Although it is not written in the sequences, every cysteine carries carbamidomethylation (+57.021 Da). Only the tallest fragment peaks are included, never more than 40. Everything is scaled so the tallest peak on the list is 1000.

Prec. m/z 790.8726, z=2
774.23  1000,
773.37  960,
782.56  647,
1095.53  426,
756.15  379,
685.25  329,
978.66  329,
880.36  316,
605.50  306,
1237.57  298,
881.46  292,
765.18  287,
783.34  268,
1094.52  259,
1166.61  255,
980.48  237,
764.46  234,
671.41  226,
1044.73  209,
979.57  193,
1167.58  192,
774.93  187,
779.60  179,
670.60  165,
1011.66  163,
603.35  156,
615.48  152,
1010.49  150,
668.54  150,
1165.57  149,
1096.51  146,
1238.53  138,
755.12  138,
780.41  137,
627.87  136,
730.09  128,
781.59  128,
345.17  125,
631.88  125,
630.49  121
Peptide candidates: {"MNVAADVNYEELGR": "confident"}
Precursor error: +0.4 ppm
Intensity explained: 14%
Backbone bonds with an ion: 5 of 13
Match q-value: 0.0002
Protein: AAA+ ATPase domain-containing protein (CHLRE_10g439150v5, A8IIP7)
Neutral mass: 1579.731 Da
Peak annotations:
y5: 603.35
y7: 880.36
y9: 1094.52
y10: 1165.57
y12++: 668.54
b9: 978.66
b3 or y3: 345.17

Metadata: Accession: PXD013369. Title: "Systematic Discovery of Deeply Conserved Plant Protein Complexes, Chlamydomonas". Sample species: Chlamydomonas reinhardtii. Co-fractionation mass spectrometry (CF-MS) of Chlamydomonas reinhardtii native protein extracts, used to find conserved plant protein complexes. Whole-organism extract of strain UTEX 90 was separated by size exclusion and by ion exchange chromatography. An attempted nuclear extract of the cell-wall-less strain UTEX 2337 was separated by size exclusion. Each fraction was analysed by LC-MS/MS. Experimental condition: run type: fraction series; strain: UTEX 2337 (cell wall-less); material: whole cells; extract: nuclear extract (CelLytic PN kit); method: size exclusion fractionation (BioSep-SEC-s4000), Orbitrap Fusion; fraction: 14. For digestion, trypsin was used. MS2 resolution: low (0.5 m/z tolerance).